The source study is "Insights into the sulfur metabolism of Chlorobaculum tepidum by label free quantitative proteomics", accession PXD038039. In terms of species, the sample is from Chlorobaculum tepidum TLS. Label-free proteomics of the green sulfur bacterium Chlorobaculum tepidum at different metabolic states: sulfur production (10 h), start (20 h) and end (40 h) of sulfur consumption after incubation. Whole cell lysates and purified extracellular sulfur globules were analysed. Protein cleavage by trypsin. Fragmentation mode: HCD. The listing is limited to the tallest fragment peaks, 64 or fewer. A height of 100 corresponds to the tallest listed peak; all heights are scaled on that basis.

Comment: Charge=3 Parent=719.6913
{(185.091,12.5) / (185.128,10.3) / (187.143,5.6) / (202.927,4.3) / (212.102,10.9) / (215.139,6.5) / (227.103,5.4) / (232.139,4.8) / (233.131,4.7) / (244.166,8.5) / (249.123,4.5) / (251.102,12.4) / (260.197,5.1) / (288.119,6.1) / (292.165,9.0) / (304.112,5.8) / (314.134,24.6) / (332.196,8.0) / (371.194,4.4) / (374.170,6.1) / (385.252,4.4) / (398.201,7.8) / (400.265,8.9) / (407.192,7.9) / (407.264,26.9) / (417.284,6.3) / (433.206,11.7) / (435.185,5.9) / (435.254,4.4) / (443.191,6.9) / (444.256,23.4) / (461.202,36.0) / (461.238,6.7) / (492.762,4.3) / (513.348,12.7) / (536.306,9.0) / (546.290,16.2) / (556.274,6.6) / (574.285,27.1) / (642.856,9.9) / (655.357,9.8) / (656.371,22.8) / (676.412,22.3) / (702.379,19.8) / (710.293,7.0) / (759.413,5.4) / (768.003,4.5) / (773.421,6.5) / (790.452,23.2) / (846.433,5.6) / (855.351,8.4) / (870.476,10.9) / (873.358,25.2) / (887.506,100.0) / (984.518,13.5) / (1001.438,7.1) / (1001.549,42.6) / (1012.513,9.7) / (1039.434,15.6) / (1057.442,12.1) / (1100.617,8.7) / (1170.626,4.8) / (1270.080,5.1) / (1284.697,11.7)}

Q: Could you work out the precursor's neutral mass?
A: First m/z − 1.00728, then × 3: 2156.052 Da.

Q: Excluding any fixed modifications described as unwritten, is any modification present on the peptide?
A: Nope.

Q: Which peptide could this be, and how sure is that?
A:
1. YKDYSTDPSVNPNYIRPK	99%

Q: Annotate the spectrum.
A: 244.166 -> y2 | 400.265 -> y3 | 513.348 -> y4 | 676.412 -> y5 | 790.452 -> y6 | 887.506 -> y7 | 444.256 -> y7^2 | 1001.549 -> y8 | 1100.617 -> y9 | 1284.697 -> y11 | 642.856 -> y11^2 | 292.165 -> b2 | 407.192 -> b3 | 873.358 -> b7 | 1057.442 -> b9 | 773.421 -> y6-NH3 | 870.476 -> y7-NH3 | 984.518 -> y8-NH3 | 492.762 -> y8-NH3^2 | 1170.626 -> y10-NH3 | 855.351 -> b7-H2O | 1039.434 -> b9-H2O | 185.091 -> internal PS | 212.102 -> internal NP | 251.102 -> internal YS | 304.112 -> internal STD | 314.134 -> internal TDP | 398.201 -> internal PSVN